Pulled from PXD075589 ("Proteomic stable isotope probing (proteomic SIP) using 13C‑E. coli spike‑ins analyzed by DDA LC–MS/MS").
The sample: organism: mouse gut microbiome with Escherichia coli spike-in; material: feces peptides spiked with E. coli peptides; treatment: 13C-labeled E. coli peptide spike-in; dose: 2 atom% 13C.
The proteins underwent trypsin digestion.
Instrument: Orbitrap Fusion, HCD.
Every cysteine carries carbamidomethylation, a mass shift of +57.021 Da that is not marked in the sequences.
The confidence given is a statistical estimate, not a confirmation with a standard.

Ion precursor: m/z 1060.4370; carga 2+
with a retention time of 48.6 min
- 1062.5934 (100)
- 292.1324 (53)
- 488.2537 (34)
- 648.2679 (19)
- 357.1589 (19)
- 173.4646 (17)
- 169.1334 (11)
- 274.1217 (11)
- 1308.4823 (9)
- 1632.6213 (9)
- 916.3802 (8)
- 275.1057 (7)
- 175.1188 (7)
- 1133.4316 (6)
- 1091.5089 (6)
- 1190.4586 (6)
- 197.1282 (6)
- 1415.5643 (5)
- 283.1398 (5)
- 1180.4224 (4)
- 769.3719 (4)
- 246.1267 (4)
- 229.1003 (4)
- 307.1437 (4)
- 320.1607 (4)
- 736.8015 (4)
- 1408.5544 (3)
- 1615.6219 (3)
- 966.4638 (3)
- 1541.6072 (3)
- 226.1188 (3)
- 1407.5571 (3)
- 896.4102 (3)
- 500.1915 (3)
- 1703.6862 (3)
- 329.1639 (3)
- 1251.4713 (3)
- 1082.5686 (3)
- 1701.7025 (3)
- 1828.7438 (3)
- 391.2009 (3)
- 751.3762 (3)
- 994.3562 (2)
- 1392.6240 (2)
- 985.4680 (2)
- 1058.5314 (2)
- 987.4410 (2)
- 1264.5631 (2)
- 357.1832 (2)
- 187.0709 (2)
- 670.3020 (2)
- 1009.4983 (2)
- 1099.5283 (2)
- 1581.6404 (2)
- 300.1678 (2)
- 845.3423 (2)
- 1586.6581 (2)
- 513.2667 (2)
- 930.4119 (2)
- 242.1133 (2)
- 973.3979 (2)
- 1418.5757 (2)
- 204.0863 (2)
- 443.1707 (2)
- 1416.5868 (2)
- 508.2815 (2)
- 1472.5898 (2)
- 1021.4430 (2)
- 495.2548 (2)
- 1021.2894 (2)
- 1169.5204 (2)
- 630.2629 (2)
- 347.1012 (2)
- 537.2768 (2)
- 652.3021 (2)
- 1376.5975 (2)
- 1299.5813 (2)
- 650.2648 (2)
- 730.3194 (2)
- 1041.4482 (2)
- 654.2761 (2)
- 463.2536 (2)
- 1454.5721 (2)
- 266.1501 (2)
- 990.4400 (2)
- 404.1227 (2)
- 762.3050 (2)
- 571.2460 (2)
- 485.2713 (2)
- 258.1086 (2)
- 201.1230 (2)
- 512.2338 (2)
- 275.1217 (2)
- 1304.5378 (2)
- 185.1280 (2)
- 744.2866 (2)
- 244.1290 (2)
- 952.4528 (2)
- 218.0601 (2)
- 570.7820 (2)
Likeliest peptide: APGSSLGCGEGCGPQGCPVCL - confident
Modifications: only the fixed ones; Molecular formula: C83H134N26O31S4; Theoretical neutral mass: 2118.8591 Da; Precursor mass error: +0.2 ppm; Cleavages seen: 12 of 20; Observed mass: 2118.859 Da
Assigned peaks: y(2) = 292.1324; y(4) = 488.2537; internal CPV = 357.1589; y(2)-H2O = 274.1217; b(17) = 1632.6213; b(10) = 916.3802; b(12) = 1133.4316; b(13) = 1190.4586; b(15) = 1415.5643; internal GPQ = 283.1398; b(3) = 226.1188; b(19) = 1828.7438; y(3) = 391.2009; y(9) = 987.4410; b(6) = 513.2667; y(8) = 930.4119; internal PGS = 242.1133; b(11) = 973.3979; internal CGPQ = 443.1707; b(16) = 1472.5898; b(6)-H2O = 495.2548; internal CGE = 347.1012; b(8) = 730.3194; b(16)-H2O = 1454.5721; internal GCGE = 404.1227; a(6) = 485.2713